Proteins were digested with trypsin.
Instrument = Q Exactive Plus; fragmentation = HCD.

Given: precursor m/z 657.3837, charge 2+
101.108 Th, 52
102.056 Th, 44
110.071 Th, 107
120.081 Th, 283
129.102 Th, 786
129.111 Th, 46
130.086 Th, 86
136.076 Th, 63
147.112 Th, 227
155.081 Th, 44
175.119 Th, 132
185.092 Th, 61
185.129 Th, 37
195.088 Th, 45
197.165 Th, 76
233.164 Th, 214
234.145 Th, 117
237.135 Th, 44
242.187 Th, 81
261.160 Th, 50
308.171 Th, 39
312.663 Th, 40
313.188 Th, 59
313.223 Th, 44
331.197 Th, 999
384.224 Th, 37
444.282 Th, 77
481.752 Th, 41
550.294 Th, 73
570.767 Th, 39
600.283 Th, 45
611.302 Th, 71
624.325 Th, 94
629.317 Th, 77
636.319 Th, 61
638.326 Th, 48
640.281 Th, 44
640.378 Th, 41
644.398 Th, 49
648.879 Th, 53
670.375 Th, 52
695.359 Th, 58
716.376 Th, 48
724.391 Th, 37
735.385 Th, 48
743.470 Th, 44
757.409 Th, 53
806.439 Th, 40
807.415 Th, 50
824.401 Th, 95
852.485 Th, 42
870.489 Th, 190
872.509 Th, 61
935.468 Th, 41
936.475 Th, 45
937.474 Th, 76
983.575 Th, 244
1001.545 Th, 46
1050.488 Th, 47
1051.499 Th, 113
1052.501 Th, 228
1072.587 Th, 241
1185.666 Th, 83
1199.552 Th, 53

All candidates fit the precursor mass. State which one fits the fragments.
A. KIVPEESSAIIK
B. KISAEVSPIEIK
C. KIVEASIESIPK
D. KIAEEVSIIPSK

Choose D, KIAEEVSIIPSK. The number of matched b and y ions is 4 for A, 4 for B, 6 for C and 16 for D.

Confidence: very likely
Fragment ions: [(101.108, "a1"), (102.056, "E immonium"), (129.102, "y1-H2O"), (130.086, "y1-NH3"), (147.112, "y1"), (185.092, "internal-PS"), (185.129, "internal-IA"), (234.145, "y2"), (242.187, "b2"), (313.188, "y3-H2O"), (313.223, "b3"), (331.197, "y3"), (444.282, "y4"), (644.398, "y6"), (648.879, "parent-NH3++"), (670.375, "b6"), (743.470, "y7"), (757.409, "b7"), (852.485, "b8-H2O"), (870.489, "b8"), (872.509, "y8"), (983.575, "b9"), (1001.545, "y9"), (1072.587, "y10"), (1185.666, "y11")]